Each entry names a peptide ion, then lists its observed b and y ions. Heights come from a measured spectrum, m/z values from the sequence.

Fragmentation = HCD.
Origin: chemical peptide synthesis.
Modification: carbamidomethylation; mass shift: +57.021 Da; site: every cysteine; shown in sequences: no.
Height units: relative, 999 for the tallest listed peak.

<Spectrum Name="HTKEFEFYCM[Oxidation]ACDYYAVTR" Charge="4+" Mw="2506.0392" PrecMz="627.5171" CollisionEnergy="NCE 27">
<Mz>175.12 276.17 375.24 414.85 446.27 460.22 463.86 487.54 541.75 609.34 621.77 695.28 730.80 772.40 810.82 868.33 887.43 949.86 1047.46 1082.49</Mz>
<y>107 94 233 102 759 37 104 30 136 999 223 281 334 298 46 600 475 273 188 49</y>
<annotation>"y1" "y2" "y3" "b9 3+" "y4" "b7 2+" "b10 3+" "b11 3+" "b8 2+" "y5" "b9 2+" "b10 2+" "b11 2+" "y6" "b12 2+" "b13 2+" "y7" "b14 2+" "y8" "b8"</annotation>
</Spectrum>

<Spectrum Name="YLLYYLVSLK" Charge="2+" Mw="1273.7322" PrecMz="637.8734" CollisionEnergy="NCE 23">
<Mz>147.11 260.20 277.15 347.23 390.24 446.30 499.80 553.30 556.34 559.38 716.37 722.44 829.45 885.51 928.52 998.59 1015.55 1111.68</Mz>
<y>20 19 718 99 218 62 112 70 16 72 28 269 30 531 38 999 8 66</y>
<annotation>"y1" "y2" "b2" "y3" "b3" "y4" "y8 2+" "b4" "y9 2+" "y5" "b5" "y6" "b6" "y7" "b7" "y8" "b8" "y9"</annotation>
</Spectrum>

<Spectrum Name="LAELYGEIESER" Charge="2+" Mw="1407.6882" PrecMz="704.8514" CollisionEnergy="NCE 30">
<Mz>175.12 185.13 304.16 314.17 391.19 427.26 491.73 520.24 548.27 590.32 633.32 647.34 648.31 762.36 776.38 819.38 982.45 1095.53 1224.57 1295.61</Mz>
<y>64 451 17 657 113 132 38 127 17 25 204 5 4 122 19 962 999 321 178 68</y>
<annotation>"y1" "b2" "y2" "b3" "y3" "b4" "y8 2+" "y4" "y9 2+" "b5" "y5" "b6" "y11 2+" "y6" "b7" "y7" "y8" "y9" "y10" "y11"</annotation>
</Spectrum>

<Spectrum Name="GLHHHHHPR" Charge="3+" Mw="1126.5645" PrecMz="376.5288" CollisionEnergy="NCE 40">
<Mz>175.12 272.17 273.65 308.17 342.18 409.23 546.29 683.35</Mz>
<y>771 999 103 309 106 401 369 326</y>
<annotation>"y1" "y2" "y4 2+" "b3" "y5 2+" "y3" "y4" "y5"</annotation>
</Spectrum>

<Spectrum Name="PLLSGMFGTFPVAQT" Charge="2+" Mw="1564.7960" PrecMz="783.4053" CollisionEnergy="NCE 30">
<Mz>120.07 211.14 248.12 319.16 324.23 411.26 418.23 468.28 515.28 599.32 662.35 746.39 803.41 820.42 904.46 967.49 1051.53 1148.58 1247.65 1318.69</Mz>
<y>151 518 628 312 281 190 27 137 999 384 203 275 146 19 401 23 707 45 160 78</y>
<annotation>"y1" "b2" "y2" "y3" "b3" "b4" "y4" "b5" "y5" "b6" "y6" "b7" "b8" "y8" "b9" "y9" "b10" "b11" "b12" "b13"</annotation>
</Spectrum>

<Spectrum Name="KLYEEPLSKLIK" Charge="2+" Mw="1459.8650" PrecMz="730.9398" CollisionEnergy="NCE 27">
<Mz>147.11 242.19 260.20 373.28 405.25 534.29 601.34 610.35 657.89 663.33 666.89 798.54 873.47 927.59 960.50 1056.63 1088.60 1201.68 1219.69 1314.77 1332.78</Mz>
<y>229 276 398 141 127 149 341 188 713 285 681 789 183 218 307 473 135 362 999 218 429</y>
<annotation>"y1" "b2" "y2" "y3" "b3" "b4" "b10 2+" "y10 2+" "b11 2+" "b5" "y11 2+" "y7" "b7" "y8" "b8" "y9" "b9" "b10" "y10" "b11" "y11"</annotation>
</Spectrum>

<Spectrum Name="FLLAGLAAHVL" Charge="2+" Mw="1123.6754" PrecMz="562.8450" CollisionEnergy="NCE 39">
<Mz>132.10 231.17 261.16 368.23 374.24 439.27 445.28 497.30 510.30 623.39 680.41 751.45 864.53 977.61</Mz>
<y>5 40 999 435 102 119 12 51 95 26 155 183 114 10</y>
<annotation>"y1" "y2" "b2" "y3" "b3" "y4" "b4" "b10 2+" "y5" "y6" "y7" "y8" "y9" "y10"</annotation>
</Spectrum>

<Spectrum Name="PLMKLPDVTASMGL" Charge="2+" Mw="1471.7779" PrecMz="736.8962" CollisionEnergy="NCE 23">
<Mz>132.10 189.12 211.14 320.16 342.18 407.20 447.76 470.28 478.23 498.28 533.80 577.32 579.28 583.36 631.83 642.84 671.35 678.35 680.42 688.37 795.44 890.43 894.51 995.56 1003.51 1066.60 1131.61 1153.63 1262.65 1284.67 1341.69 1375.73</Mz>
<y>33 219 290 428 104 272 24 191 130 92 323 999 260 414 29 229 423 30 37 13 68 249 337 175 62 315 65 338 147 55 33 22</y>
<annotation>"y1" "y2" "b2" "y3" "b3" "y4" "b8 2+" "b4" "y5" "b9 2+" "b10 2+" "b11 2+" "y6" "b5" "y12 2+" "b12 2+" "b13 2+" "y7" "b6" "y13 2+" "b7" "y9" "b8" "b9" "y10" "b10" "y11" "b11" "y12" "b12" "b13" "y13"</annotation>
</Spectrum>

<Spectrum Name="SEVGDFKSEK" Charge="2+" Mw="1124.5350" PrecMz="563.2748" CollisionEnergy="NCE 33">
<Mz>147.11 217.08 316.15 319.68 363.19 373.17 377.19 405.70 455.24 488.20 491.28 519.76 635.27 638.35 753.38 763.36 810.40 850.39 909.47 979.44 1038.51</Mz>
<y>77 999 69 17 133 15 18 88 381 15 78 34 10 226 110 55 823 11 582 20 7</y>
<annotation>"y1" "b2" "b3" "y5 2+" "y3" "b4" "y6 2+" "y7 2+" "y8 2+" "b5" "y4" "y9 2+" "b6" "y5" "y6" "b7" "y7" "b8" "y8" "b9" "y9"</annotation>
</Spectrum>

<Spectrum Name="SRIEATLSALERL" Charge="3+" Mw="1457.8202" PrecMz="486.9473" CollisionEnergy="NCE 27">
<Mz>132.10 265.67 288.20 301.19 329.68 344.70 417.25 429.74 530.33 557.30 601.37 658.35 664.37 688.40 771.44 801.48 858.47 929.51</Mz>
<y>203 37 48 48 77 58 285 94 770 161 480 582 41 999 255 105 74 50</y>
<annotation>"y1" "y4 2+" "y2" "y5 2+" "b6 2+" "y6 2+" "y3" "b8 2+" "y4" "b5" "y5" "b6" "b12 2+" "y6" "b7" "y7" "b8" "b9"</annotation>
</Spectrum>

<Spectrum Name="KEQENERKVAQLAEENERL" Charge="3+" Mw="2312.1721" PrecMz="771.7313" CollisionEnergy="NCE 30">
<Mz>132.10 258.14 288.20 417.25 515.25 521.77 531.29 571.30 606.82 660.33 670.85 727.39 762.91 778.43 789.37 827.43 860.41 891.95 899.97 914.43 948.97 964.50 973.49 1013.50 1028.52 1093.05 1101.55 1172.59</Mz>
<y>58 105 152 48 71 111 147 268 241 257 410 547 310 190 383 201 748 81 312 62 62 271 397 107 840 999 175 197</y>
<annotation>"y1" "b2" "y2" "y3" "b4" "b8 2+" "y4" "b9 2+" "b10 2+" "y5" "b11 2+" "b12 2+" "b13 2+" "y13 2+" "y6" "b14 2+" "y7" "b15 2+" "y15 2+" "b7" "b16 2+" "y16 2+" "y8" "b17 2+" "y17 2+" "y18 2+" "y9" "y10"</annotation>
</Spectrum>

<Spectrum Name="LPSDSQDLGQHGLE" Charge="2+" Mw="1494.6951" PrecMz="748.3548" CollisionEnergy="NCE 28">
<Mz>148.06 211.14 261.14 298.18 318.17 413.20 455.22 500.24 542.26 583.28 589.78 618.29 628.29 640.30 643.29 674.83 691.81 743.32 753.39 856.40 868.42 913.43 996.47 1041.48 1083.51 1178.54 1198.53 1235.57 1285.57 1382.62</Mz>
<y>61 119 17 51 16 82 191 30 8 23 129 381 24 175 11 206 999 119 138 25 93 8 33 50 84 13 72 8 180 41</y>
<annotation>"y1" "b2" "y2" "b3" "y3" "b4" "y4" "b5" "y10 2+" "y5" "b11 2+" "b12 2+" "b6" "y6" "y12 2+" "b13 2+" "y13 2+" "b7" "y7" "b8" "y8" "b9" "y9" "b10" "y10" "b11" "y11" "b12" "y12" "y13"</annotation>
</Spectrum>